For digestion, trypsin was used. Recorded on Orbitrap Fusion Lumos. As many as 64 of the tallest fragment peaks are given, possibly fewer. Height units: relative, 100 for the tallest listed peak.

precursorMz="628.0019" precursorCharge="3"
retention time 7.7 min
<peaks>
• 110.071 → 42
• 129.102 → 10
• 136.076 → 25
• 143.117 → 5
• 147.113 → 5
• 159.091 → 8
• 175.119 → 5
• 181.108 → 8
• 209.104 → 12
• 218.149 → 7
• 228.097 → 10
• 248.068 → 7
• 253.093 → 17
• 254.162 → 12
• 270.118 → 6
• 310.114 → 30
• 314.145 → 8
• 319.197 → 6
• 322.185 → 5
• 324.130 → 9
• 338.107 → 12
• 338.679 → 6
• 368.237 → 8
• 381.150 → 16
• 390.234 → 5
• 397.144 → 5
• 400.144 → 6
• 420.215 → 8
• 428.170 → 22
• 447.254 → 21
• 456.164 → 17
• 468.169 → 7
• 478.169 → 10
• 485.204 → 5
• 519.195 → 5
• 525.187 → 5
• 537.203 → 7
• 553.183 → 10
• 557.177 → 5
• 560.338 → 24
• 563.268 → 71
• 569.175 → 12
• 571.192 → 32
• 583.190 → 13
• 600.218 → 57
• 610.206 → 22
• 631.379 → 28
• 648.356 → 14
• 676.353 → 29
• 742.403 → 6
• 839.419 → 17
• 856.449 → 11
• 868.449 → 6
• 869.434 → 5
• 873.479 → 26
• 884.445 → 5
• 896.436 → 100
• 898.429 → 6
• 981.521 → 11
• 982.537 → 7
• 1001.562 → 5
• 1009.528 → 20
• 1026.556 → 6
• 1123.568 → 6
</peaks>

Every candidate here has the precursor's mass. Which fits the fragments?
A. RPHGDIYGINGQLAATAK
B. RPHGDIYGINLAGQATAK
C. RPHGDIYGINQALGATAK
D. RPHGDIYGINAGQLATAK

C: RPHGDIYGINQALGATAK. Matched b and y ions by option: 15 for A, 15 for B, 18 for C and 16 for D.

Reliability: firm, 99%
Ions assigned: imm H = 110.071, y1-H2O+ = 129.102, imm Y = 136.076, y1+ = 147.113, y2+ = 218.149, b2+ = 254.162, HGD internal = 310.114, NQA internal = 314.145, y3+ = 319.197, b6++ = 338.679, y4+ = 390.234, b7++ = 420.215, y5+ = 447.254, y6+ = 560.338, b5+ = 563.268, y7+ = 631.379, a6+ = 648.356, b6+ = 676.353, y8-NH3+ = 742.403, b7+ = 839.419, y9-NH3+ = 856.449, b17++ = 868.449, y9+ = 873.479, b8+ = 896.436, a9+ = 981.521, b9+ = 1009.528, y11-NH3+ = 1026.556, b10+ = 1123.568